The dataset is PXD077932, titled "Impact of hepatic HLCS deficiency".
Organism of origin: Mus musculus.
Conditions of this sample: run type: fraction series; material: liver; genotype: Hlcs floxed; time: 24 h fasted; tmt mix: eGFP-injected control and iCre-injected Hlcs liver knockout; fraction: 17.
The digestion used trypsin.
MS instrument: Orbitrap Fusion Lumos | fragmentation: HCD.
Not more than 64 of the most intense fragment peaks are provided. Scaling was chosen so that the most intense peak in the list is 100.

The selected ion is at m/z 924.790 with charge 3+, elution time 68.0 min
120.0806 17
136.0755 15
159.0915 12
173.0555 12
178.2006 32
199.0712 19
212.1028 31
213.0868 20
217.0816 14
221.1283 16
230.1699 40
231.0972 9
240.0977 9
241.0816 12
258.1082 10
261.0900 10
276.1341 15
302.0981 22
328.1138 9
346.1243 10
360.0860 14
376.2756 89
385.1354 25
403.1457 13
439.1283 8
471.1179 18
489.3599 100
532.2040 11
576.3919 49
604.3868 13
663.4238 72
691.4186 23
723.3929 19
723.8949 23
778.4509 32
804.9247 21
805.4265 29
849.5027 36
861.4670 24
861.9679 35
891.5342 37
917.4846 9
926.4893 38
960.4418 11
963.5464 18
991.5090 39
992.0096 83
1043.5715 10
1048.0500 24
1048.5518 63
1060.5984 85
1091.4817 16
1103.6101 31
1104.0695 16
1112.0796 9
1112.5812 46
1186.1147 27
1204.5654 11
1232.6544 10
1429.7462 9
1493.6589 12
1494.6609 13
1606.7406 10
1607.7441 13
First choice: DGETFQLMELYGREPDLSSDIK[+229.1629] - very high, 99%
Mods: a TMT 6/10/11-plex tag on K22
Chemical formula: C118[13C]4H191N28[15N]O42S
Calculated monoisotopic mass: 2771.3527 Da
Bond coverage: 17 of 21
From protein: Major urinary protein 20 (Mup20, Q5FW60)
Measured neutral mass: 2771.348 Da
Order not fixed by the main ion series: D1-G2, M8-E9, G12-R13, P15-D16
Peak identities: 120.0806 = imm(F) | 136.0755 = imm(Y) | 173.0555 = b2 | 230.1699 = intact tag | 302.0981 = b3 | 376.2756 = y1 | 385.1354 = b4-H2O | 403.1457 = b4 | 489.3599 = y2 | 532.2040 = b5-H2O | 604.3868 = y3 | 691.4186 = y4 | 723.3929 = y11 2+ | 723.8949 = y11 2+ iso1 | 778.4509 = y5 | 804.9247 = y12 2+ | 805.4265 = y12 2+ iso1 | 861.4670 = y13 2+ | 861.9679 = y13 2+ iso1 | 891.5342 = y6 | 991.5090 = y15 2+ | 992.0096 = y15 2+ iso1 | 1048.0500 = y16 2+ | 1103.6101 = y8 | 1112.0796 = y17 2+ | 1232.6544 = y9